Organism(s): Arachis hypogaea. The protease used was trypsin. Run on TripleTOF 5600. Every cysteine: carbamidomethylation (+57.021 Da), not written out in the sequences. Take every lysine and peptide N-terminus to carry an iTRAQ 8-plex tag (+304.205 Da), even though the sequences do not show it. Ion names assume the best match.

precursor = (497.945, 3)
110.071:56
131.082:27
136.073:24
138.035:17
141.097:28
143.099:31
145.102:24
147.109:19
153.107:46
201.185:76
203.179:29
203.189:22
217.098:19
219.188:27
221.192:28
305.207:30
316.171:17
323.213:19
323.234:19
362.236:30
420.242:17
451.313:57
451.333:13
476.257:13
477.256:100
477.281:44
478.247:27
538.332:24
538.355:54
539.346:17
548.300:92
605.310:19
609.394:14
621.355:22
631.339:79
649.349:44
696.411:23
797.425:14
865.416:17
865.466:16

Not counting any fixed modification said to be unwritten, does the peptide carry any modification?
No, none to report.

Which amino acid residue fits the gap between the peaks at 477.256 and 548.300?
The peaks are 71.044 apart, matching alanine (A) with residue mass 71.037.

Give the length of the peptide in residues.
9 residues in total.

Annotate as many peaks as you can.
- 451.313: y1 +K
- 538.355: y2 +S
- 609.394: y3 +A
- 696.411: y4 +S
- 362.236: b1 +G
- 477.256: b2 +D
- 548.300: b3 +A
- 649.349: b4 +T
- 631.339: b4-H2O
- 621.355: a4

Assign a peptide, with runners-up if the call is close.
GDATFSASK, 0.99

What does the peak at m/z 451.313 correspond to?
That peak, m/z 451.313, is y1: the last residue (K), charge 1+.